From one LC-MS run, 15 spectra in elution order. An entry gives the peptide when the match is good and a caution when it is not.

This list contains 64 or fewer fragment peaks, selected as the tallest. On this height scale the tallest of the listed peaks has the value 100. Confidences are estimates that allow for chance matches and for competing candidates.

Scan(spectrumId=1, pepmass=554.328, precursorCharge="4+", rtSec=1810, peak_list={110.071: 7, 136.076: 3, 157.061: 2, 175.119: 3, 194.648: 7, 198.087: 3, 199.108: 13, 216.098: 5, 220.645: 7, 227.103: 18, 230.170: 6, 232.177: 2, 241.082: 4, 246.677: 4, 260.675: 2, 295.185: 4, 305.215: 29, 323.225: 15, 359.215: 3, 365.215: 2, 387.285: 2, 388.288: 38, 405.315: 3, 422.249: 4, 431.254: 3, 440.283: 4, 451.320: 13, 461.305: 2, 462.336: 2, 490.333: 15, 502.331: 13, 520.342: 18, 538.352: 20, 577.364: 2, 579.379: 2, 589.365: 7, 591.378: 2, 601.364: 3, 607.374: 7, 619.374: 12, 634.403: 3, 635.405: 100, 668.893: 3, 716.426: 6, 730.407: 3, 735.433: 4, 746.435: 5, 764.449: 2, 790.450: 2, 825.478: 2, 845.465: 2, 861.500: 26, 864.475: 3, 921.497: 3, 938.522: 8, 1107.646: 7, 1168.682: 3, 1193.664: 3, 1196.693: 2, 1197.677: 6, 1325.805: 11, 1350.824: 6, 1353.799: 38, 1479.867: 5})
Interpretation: K(+304.21)SSQEGK(+304.21)PEPSK(+304.21)
P(correct): 0.70
Competing matches: (+304.21)-KSSQEGK(+304.21)PEPSK(+304.21) 0.30
Fragment annotation, taking the likeliest candidate: internal SQ-H2O 198.09, internal PE-CO 199.11, internal SQ 216.10, internal PE 227.10, b2 2+ 260.68, b3-H2O 2+ 295.19, tag ion 305.22, b4-H2O 2+ 359.22, a1 405.32, y5-H2O 2+ 422.25, y5 2+ 431.25, y1 451.32, internal GK(+304.21)-CO 462.34, internal GK(+304.21) 490.33, b2-H2O 502.33, b2 520.34, y2 538.35, a3 579.38, b3-H2O 589.37, internal EGK(+304.21)-H2O 601.36, b3 607.37, internal EGK(+304.21) 619.37, y3 635.41, b7-NH3 2+ 668.89, internal EGK(+304.21)P 716.43, b4 735.43, y4-H2O 746.44, y4 764.45, b9 2+ 790.45, y5 861.50, b5 864.48, b6 921.50, precursor 2+ 1107.65, a7 1325.81, y7 1350.82, b7 1353.80, y8 1479.87

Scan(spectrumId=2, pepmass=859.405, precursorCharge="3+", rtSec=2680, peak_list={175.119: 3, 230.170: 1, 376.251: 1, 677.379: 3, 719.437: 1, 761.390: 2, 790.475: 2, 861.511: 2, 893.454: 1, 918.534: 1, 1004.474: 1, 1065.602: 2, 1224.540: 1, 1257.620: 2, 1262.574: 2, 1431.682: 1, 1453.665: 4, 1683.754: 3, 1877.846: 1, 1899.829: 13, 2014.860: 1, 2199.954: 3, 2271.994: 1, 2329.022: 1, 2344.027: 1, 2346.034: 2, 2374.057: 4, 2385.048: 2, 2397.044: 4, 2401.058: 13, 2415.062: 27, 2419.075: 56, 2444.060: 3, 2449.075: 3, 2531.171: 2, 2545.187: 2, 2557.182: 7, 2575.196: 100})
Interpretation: (+304.21)-ASVDSETESSPGVNETAAASGQR and a sodium ion in place of a proton (+21.982 Da), position not fixed by the fragments
P(correct): 0.40
Fragment annotation: y1 175.12, b1 376.25, b4 677.38, y8 761.39, b6 893.45, y10 1004.47, y13 1257.62, y15 1431.68, y17 1683.75, y19 1899.83, y20 2014.86, b22-NH3 2385.05

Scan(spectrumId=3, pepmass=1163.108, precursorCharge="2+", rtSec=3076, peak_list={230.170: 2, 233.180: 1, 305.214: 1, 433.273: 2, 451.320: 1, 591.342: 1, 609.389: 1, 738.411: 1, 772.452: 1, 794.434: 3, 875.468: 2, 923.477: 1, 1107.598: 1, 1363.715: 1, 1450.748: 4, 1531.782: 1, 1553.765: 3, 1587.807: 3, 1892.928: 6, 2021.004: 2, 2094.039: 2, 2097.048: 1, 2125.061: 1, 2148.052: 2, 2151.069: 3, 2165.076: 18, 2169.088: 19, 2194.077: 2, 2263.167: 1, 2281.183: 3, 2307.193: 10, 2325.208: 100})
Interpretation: (+304.21)-QGTFHSQQALEYGTK(+304.21) plus a sodium ion in place of a proton (+21.982 Da), site not determined
P(correct): 0.90
Fragment annotation: tag ion 305.21, b1 433.27, y1 451.32, b3 591.34, y3 609.39, b4 738.41, y4 772.45, b5 875.47, y5 923.48, y7 1107.60, y9 1363.72, y10 1450.75, b11 1553.77, y11 1587.81, y14 1892.93, precursor 2325.21

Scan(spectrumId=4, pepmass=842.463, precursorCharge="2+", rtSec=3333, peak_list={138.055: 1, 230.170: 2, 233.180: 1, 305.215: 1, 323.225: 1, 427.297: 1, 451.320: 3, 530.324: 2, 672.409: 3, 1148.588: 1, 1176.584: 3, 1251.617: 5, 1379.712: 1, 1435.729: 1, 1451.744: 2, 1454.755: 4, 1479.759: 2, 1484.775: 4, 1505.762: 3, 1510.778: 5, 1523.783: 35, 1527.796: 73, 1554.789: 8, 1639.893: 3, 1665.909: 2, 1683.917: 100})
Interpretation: (+304.21)-GGTLTQYEGK(+304.21) and a sodium ion in place of a proton (+21.982 Da), position not fixed by the fragments
P(correct): 0.40
Fragment annotation: tag ion 305.22, y1 451.32, a8 1148.59, b8 1176.58, precursor 1683.92

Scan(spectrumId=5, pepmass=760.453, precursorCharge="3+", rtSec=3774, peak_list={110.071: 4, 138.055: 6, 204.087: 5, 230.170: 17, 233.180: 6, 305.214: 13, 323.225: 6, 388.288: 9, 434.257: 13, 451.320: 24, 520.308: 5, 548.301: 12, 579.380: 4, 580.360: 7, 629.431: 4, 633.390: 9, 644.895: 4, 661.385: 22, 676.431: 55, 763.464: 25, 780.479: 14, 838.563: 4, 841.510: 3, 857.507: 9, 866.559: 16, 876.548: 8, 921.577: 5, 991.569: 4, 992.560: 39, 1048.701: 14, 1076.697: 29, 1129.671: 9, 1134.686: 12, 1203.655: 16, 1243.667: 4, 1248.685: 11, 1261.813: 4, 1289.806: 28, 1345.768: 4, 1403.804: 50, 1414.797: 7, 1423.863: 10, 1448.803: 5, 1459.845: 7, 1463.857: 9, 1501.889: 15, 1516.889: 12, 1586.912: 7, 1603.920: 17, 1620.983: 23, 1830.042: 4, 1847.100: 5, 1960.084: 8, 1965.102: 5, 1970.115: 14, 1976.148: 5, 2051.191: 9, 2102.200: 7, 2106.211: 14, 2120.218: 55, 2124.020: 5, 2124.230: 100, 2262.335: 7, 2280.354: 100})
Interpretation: (+304.21)-EK(+304.21)PLPDDISPQK(+304.21)
P(correct): 0.99
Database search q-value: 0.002
Residues the ladder does not order: P3-L4, P5-D6
Fragment annotation: tag ion 305.21, b1 434.26, y1 451.32, y2 579.38, b6 2+ 644.90, y3 676.43, y4 763.46, a2 838.56, b2 866.56, y5 876.55, y6 991.57, a4 1048.70, b4 1076.70, y8 1203.66, b7 1403.80, b8 1516.89, b9 1603.92

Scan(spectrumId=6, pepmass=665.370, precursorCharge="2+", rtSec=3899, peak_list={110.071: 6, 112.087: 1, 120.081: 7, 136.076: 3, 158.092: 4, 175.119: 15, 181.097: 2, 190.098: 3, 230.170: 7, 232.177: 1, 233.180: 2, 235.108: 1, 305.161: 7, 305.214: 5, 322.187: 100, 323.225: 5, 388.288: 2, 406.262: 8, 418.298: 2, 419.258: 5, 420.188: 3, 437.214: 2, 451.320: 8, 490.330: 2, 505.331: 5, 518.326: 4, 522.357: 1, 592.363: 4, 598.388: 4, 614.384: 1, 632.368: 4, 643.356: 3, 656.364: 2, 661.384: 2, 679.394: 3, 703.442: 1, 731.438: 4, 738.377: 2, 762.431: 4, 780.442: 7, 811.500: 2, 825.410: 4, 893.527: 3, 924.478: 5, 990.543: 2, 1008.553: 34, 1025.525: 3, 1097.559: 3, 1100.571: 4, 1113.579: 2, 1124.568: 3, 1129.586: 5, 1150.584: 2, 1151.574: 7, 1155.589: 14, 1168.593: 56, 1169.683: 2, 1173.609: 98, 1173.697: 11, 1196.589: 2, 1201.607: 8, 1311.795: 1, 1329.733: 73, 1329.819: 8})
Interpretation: (+304.21)-TVSSTLDFR
P(correct): 0.99
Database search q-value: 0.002
Residues the ladder does not order: none
Fragment annotation: imm(R-NH3) 112.09, imm(F) 120.08, y1-NH3 158.09, y1 175.12, y2-NH3 305.16, tag ion 305.21, y2 322.19, b1 406.26, y3-NH3 420.19, y3 437.21, b2 505.33, b3 592.36, precursor-H2O 2+ 656.36, b4-H2O 661.38, b4 679.39, y6 738.38, b5-H2O 762.43, b5 780.44, y7 825.41, b6 893.53, y8 924.48, b7-H2O 990.54, b7 1008.55, precursor 1329.73

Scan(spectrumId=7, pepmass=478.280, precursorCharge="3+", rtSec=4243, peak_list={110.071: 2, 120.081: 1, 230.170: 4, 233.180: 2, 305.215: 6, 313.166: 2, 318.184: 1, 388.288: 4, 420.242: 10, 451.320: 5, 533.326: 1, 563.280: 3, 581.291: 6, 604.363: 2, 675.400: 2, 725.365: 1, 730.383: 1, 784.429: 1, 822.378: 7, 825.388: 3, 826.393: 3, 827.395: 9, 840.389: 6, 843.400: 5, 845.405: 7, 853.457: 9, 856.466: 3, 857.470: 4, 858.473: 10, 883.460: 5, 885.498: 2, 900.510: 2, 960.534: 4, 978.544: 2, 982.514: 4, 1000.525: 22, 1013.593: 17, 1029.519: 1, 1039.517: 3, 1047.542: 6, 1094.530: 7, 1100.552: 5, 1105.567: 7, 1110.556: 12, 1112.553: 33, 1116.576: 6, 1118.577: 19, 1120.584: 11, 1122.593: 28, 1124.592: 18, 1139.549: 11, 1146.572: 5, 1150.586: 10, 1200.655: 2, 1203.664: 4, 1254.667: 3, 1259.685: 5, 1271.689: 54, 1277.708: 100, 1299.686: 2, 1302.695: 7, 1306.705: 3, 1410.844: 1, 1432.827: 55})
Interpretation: (+304.21)-DLAALGDK(+304.21) with a sodium ion in place of a proton (+21.982 Da) (unlocalised)
P(correct): 0.40
Fragment annotation: tag ion 305.22, b1 420.24, y1 451.32, b2 533.33, b3 604.36, b4 675.40, y6 900.51, b7 982.51, y7 1013.59, precursor 1432.83

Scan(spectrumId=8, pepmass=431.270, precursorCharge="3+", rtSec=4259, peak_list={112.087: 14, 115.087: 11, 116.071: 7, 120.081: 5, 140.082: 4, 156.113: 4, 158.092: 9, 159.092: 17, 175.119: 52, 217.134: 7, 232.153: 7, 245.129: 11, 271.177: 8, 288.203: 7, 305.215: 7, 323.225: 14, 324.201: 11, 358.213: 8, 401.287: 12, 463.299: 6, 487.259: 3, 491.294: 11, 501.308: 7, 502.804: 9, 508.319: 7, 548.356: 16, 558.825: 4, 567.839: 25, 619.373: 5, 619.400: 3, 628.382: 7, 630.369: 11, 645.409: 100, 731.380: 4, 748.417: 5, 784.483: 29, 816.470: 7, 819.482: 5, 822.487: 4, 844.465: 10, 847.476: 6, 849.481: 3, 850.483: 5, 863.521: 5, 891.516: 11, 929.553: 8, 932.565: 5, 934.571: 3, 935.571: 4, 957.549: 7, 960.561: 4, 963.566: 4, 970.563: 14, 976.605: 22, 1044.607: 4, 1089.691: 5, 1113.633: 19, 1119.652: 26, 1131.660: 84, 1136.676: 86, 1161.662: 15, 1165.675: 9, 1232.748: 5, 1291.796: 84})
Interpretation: (+304.21)-WRPFIIR
P(correct): 0.99
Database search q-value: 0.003
Residues the ladder does not order: none
Fragment annotation: imm(R-NH3) 112.09, imm(F) 120.08, y1-NH3 158.09, imm(W) 159.09, y1 175.12, y2-NH3 271.18, y2 288.20, tag ion 305.22, b2 2+ 324.20, internal PFI 358.21, y3 401.29, a1 463.30, b1 491.29, b5 2+ 502.80, y4 548.36, a2 619.40, y5-NH3 628.38, b2-NH3 630.37, y5 645.41, y6-NH3 784.48, a4 863.52, b4 891.52, precursor 1291.80

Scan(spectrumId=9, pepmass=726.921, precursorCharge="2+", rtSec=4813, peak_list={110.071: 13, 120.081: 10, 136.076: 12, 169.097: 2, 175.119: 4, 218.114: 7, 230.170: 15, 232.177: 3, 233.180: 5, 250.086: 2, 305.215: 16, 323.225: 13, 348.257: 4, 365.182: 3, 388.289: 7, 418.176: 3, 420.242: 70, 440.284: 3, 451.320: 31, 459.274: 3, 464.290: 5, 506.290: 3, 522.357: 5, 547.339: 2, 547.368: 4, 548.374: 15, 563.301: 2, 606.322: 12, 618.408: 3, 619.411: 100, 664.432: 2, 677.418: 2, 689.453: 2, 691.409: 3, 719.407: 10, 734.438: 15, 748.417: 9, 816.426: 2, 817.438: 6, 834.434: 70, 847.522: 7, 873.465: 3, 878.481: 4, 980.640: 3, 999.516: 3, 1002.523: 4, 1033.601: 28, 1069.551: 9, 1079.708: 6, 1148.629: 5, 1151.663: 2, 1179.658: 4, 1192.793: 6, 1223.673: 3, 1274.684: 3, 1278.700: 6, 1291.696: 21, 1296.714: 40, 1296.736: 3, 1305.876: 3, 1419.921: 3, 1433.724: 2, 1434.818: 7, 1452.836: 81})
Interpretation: (+304.21)-N(+0.98)WLDPAK(+304.21)
P(correct): 0.99
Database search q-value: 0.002
Residues the ladder does not order: none
Fragment annotation: internal PA 169.10, tag ion 305.22, b1 420.24, y1 451.32, y2 522.36, b2 606.32, y3 619.41, a3 691.41, b3 719.41, y4 734.44, b4-H2O 816.43, b4 834.43, y5 847.52, b6 1002.52, y6 1033.60, precursor 1452.84

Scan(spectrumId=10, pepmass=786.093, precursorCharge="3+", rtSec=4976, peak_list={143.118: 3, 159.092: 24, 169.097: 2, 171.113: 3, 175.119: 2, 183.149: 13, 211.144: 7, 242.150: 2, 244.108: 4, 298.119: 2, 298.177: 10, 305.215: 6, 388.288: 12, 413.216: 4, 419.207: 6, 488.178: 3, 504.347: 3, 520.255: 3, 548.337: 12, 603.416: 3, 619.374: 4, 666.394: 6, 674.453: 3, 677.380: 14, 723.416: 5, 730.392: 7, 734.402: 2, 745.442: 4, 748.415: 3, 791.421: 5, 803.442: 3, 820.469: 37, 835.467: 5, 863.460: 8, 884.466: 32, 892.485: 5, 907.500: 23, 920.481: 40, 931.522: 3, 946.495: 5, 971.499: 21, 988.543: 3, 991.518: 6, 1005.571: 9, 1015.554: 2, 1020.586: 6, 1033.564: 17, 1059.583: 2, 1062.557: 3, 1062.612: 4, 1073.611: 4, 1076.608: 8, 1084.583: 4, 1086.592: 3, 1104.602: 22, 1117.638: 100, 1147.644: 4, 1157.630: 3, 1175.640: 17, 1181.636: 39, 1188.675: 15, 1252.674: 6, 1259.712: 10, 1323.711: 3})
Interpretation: K(+304.21)DEWGLAAPISPGPLTPM(+15.99)R
P(correct): 0.95
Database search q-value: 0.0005
Residues the ladder does not order: K1-D2, P12-G13, P14-L15, P17-M18
Fragment annotation: internal GL-CO 143.12, imm(W) 159.09, internal AP 169.10, internal GL 171.11, y1 175.12, internal PI-CO 183.15, internal PI 211.14, internal GLA 242.15, internal WG 244.11, internal PIS 298.18, tag ion 305.22, y3 419.21, internal DEWG 488.18, y4 520.26, b2 548.34, y6-CH4SO 666.39, b3 677.38, y7-CH4SO 723.42, y6 730.39, y8-CH4SO 820.47, a4 835.47, b4 863.46, y8 884.47, a5 892.49, y9-CH4SO 907.50, b5 920.48, y9 971.50, a6 1005.57, b6-H2O 1015.55, y10-CH4SO 1020.59, b6 1033.56, a7 1076.61, y10 1084.58, b7-H2O 1086.59, b7 1104.60, y11-CH4SO 1117.64, a8 1147.64, b8-H2O 1157.63, b8 1175.64, y11 1181.64, y12-CH4SO 1188.68, y12 1252.67, y13-CH4SO 1259.71, y13 1323.71

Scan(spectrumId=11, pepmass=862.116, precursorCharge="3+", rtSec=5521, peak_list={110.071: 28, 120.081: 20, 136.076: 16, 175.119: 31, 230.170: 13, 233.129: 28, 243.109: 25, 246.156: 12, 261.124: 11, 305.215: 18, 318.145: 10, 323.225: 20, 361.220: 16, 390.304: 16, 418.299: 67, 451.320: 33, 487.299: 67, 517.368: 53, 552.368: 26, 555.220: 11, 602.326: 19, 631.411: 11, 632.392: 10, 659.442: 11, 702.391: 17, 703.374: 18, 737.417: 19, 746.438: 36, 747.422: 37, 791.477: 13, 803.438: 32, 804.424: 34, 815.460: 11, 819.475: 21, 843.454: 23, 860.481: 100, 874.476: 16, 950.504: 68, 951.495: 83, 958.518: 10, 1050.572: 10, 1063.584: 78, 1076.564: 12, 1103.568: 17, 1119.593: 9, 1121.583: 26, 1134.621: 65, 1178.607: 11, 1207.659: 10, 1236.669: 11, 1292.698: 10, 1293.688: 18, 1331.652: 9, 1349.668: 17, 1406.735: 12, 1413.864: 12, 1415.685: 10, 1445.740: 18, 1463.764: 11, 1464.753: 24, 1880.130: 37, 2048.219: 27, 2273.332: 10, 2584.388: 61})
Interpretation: no peptide assigned

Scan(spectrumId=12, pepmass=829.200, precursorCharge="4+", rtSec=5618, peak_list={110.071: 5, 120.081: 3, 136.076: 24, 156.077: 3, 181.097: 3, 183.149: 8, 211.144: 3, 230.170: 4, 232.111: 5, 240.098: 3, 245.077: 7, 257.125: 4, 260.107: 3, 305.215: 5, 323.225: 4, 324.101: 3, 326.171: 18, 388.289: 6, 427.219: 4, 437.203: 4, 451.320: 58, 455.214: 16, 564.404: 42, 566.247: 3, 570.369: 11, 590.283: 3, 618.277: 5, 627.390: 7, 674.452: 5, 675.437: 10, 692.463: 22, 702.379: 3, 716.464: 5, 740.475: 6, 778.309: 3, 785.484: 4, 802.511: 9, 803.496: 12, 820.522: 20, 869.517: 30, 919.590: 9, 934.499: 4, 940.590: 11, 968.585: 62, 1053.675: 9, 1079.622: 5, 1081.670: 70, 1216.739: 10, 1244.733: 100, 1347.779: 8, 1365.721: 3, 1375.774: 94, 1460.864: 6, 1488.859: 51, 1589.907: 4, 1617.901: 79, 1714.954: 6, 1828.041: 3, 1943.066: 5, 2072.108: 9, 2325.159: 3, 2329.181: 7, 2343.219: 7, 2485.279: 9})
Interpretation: K(+304.21)HGLEVIYMIEPIDEYC(+57.02)VQQLK(+304.21)
P(correct): 0.99
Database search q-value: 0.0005
Residues the ladder does not order: K1-H2
Fragment annotation: imm(H) 110.07, imm(Y) 136.08, internal PI-CO 183.15, internal PI 211.14, internal C(+57.02)V-CO 232.11, internal DE 245.08, internal QQ 257.13, internal C(+57.02)V 260.11, tag ion 305.22, internal YC(+57.02) 324.10, internal PID 326.17, y1 451.32, internal EPID 455.21, y2 564.40, b2 570.37, internal PIDEY 618.28, b3 627.39, y3-H2O 674.45, y3-NH3 675.44, y3 692.46, b4 740.48, internal PIDEYC(+57.02) 778.31, y4-H2O 802.51, y4-NH3 803.50, y4 820.52, b5 869.52, y5 919.59, a6 940.59, b6 968.59, a7 1053.68, y6 1079.62, b7 1081.67, a8 1216.74, b8 1244.73, a9 1347.78, b9 1375.77, a10 1460.86, b10 1488.86, a11 1589.91, b11 1617.90, b12 1714.95, b13 1828.04, b14 1943.07, b15 2072.11, y16-NH3 2329.18

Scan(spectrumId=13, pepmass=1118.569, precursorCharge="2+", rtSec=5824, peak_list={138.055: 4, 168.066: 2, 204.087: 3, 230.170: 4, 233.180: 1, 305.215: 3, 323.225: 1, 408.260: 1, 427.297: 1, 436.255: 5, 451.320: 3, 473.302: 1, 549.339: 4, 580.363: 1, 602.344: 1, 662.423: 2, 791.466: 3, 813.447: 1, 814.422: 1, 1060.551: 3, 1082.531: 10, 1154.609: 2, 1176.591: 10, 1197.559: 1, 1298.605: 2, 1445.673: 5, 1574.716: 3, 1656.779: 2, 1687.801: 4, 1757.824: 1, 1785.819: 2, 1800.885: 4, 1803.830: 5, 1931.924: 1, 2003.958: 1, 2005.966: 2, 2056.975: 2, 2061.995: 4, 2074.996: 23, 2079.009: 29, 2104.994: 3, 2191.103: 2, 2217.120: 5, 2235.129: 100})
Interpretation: (+304.21)-MLLEFTDTSYEEK(+304.21) plus a sodium ion in place of a proton (+21.982 Da), site not determined
P(correct): 0.90
Fragment annotation: tag ion 305.22, a1 408.26, b1 436.26, y1 451.32, b2 549.34, y2 580.36, b3 662.42, b4 791.47, y6 1060.55, b7 1176.59, y7 1197.56, y8 1298.61, y9 1445.67, y10 1574.72, b11 1656.78, y11 1687.80, a12 1757.82, b12 1785.82, y12 1800.89

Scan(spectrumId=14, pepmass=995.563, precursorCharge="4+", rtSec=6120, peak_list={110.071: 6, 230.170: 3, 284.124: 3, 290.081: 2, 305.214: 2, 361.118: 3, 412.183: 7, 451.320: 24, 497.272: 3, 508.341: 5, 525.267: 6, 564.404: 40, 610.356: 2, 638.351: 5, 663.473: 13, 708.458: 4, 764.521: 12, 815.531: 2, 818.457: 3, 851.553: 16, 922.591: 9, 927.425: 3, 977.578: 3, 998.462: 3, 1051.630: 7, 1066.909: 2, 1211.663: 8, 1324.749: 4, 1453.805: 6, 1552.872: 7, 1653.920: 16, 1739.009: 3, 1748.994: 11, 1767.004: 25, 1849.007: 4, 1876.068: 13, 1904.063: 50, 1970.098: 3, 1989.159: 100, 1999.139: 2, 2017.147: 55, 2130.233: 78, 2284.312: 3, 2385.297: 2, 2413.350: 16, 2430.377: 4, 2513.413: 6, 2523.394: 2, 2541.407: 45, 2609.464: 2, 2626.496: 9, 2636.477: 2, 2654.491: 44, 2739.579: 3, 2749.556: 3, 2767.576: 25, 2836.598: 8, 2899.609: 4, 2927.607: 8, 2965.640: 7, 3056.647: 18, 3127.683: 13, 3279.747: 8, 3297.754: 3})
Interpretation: (+304.21)-EVTEK(+304.21)EEVTLHLLPGEQLLC(+57.02)EASTVLK(+304.21) as its M+1 isotope
P(correct): 0.99
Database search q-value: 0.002
Residues the ladder does not order: E1-E7, P14-G15
Fragment annotation: imm(H) 110.07, internal PGE 284.12, internal C(+57.02)E 290.08, tag ion 305.21, internal C(+57.02)EA 361.12, internal PGEQ 412.18, y1 451.32, internal PGEQL 525.27, y2 564.40, internal PGEQLL 638.35, y3 663.47, y4 764.52, b9-H2O 2+ 818.46, y5 851.55, y6 922.59, y7 1051.63, y8 1211.66, b7 1453.81, b8 1552.87, b9 1653.92, a10 1739.01, b10-H2O 1748.99, b10 1767.00, y14 1849.01, a11 1876.07, b11 1904.06, a12 1989.16, b12-H2O 1999.14, b12 2017.15, b13 2130.23, b15 2284.31, b16 2413.35, a17 2513.41, b17-H2O 2523.39, b17 2541.41, a18 2626.50, b18-H2O 2636.48, b18 2654.49, a19 2739.58, b19-H2O 2749.56, b19 2767.58, a20 2899.61, b20 2927.61, b21 3056.65, b22 3127.68, b24-H2O 3297.75

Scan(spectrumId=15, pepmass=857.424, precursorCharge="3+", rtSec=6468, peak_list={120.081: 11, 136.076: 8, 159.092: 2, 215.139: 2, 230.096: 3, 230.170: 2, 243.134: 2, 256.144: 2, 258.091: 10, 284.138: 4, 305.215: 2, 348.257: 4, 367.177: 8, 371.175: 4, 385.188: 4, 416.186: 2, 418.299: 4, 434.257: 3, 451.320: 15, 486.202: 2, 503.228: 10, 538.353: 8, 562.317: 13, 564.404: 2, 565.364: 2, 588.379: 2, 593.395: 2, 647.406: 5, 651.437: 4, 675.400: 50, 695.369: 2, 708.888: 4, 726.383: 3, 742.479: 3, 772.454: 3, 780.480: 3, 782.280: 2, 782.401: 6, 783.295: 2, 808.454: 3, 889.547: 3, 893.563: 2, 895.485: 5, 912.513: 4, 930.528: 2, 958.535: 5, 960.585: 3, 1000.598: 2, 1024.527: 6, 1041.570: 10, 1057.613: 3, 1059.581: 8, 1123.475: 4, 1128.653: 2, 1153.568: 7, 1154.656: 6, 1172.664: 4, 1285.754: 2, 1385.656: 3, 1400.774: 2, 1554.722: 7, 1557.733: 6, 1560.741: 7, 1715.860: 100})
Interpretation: (+304.21)-EQIPWTLIDFYDNQPC(+57.02)IN
P(correct): 0.99
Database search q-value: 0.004
Residues the ladder does not order: F10-Q14, P15-N18
Fragment annotation: imm(F) 120.08, imm(Y) 136.08, imm(W) 159.09, tag ion 305.22, internal PWT-H2O 367.18, internal PC(+57.02)I 371.18, internal PWT 385.19, b1 434.26, y4-NH3 486.20, y4 503.23, b2 562.32, a3 647.41, b3 675.40, internal PWTLID 726.38, b4 772.45, b5 958.54, b6-H2O 1041.57, b6 1059.58, b7-H2O 1154.66, b7 1172.66, b8 1285.75, b9 1400.77

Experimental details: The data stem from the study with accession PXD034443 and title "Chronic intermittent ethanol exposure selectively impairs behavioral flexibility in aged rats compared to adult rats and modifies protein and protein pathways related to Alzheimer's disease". Sample species: Rattus norvegicus. Sample details: material: hippocampus; time: young adult (8 weeks old at start); tmt mix: ethanol gavage and water gavage rats; fraction: 2. The sample was digested using trypsin. Data acquired on Q Exactive HF.